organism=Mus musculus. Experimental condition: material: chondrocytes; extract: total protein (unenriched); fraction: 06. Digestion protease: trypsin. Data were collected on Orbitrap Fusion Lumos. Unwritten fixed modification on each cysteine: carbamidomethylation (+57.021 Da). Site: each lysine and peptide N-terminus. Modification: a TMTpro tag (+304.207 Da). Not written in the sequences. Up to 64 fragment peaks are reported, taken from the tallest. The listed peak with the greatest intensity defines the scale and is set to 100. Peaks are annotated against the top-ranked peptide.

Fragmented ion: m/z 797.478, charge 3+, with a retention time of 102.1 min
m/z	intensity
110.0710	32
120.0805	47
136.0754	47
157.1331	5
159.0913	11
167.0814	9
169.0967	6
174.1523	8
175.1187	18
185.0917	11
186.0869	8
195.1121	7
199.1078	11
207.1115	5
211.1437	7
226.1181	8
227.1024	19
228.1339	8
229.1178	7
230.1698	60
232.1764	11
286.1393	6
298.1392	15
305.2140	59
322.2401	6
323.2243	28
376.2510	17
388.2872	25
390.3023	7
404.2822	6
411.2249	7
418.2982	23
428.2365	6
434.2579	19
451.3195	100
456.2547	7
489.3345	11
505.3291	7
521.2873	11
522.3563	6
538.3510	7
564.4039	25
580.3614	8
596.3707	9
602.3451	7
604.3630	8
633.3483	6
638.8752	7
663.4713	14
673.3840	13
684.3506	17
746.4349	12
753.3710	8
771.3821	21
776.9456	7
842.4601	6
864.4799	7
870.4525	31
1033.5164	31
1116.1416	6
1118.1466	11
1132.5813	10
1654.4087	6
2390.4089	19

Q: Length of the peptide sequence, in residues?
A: 12 residues in total.

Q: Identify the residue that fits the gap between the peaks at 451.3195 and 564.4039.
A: Observed difference: 113.0844. Matching residue: leucine or isoleucine (L/I). Residue mass: 113.0841.

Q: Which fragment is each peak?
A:
136.0754 Imm-Y
305.2140 cleaved tag
434.2579 b1
451.3195 y1
521.2873 b2
564.4039 y2
663.4713 y3
684.3506 b3
753.3710 b4-H2O
771.3821 b4
842.4601 a5
864.4799 b9^2
870.4525 b5
1033.5164 b6
1132.5813 b7
2390.4089 p

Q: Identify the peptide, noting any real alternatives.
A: ESYSVYVYKVLK, probability 99%